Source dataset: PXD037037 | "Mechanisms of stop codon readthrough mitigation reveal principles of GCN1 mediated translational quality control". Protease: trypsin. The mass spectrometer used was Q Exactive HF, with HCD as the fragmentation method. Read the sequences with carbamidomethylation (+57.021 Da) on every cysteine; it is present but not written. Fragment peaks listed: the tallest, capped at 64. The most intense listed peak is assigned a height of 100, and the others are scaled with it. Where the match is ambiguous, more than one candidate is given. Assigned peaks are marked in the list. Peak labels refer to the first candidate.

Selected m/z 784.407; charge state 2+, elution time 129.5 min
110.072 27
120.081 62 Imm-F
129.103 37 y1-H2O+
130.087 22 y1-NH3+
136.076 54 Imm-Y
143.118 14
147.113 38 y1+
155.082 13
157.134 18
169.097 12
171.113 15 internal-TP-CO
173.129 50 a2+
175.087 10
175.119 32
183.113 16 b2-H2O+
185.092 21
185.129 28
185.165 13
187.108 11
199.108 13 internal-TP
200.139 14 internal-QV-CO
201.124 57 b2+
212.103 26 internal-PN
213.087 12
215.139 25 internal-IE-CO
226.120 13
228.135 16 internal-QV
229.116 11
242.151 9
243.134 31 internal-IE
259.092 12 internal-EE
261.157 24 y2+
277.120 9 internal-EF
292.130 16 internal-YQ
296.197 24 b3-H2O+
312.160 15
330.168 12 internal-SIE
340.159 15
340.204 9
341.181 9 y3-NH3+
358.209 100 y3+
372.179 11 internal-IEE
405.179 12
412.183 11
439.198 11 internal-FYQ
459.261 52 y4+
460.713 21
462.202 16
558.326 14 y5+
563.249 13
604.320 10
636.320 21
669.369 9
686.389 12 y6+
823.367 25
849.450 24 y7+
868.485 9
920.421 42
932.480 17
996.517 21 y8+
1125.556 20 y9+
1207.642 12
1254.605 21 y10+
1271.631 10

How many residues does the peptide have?
13 residues long.

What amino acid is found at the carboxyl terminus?
It is lysine (K).

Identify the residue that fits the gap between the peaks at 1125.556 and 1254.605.
They sit 129.049 apart, and that matches glutamate (E) (residue mass 129.043).

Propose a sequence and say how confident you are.
LSIEEFYQVTPNK 99%

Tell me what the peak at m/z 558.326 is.
m/z 558.326 represents y5+, namely the last 5 residues (VTPNK), charge 1+.